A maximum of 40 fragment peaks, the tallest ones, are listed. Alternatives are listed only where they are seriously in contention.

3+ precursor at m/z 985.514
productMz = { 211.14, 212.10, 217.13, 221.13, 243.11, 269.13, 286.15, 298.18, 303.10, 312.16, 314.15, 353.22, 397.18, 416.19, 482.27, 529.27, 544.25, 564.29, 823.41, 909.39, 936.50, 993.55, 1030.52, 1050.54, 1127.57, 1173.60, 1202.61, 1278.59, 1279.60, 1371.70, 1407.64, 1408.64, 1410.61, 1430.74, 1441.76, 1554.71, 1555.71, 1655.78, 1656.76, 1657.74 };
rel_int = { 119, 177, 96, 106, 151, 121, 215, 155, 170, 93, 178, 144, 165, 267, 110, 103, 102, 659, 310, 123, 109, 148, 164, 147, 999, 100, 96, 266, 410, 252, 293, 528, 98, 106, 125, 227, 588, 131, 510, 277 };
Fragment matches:
mz,ion
1030.52,y9
1127.57,y10 +P
564.29,y10^2
1371.70,y12 +PF
298.18,b3 +SLP
Best candidate: SLPLPNDK[+114.0429]TLLYNPFPPTNESDVIR
Match confidence: 60%
Not ruled out: -

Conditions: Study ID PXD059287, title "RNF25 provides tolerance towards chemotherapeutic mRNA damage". Sample: Homo sapiens. Experimental condition: strain: HAP1; material: cells; dose: 5 µM; time: 4 hours; extract: diGly (ubiquitin remnant) peptide enrichment. Peptides were generated by digestion with trypsin. Fragmentation by HCD; spectra measured on Q Exactive Plus.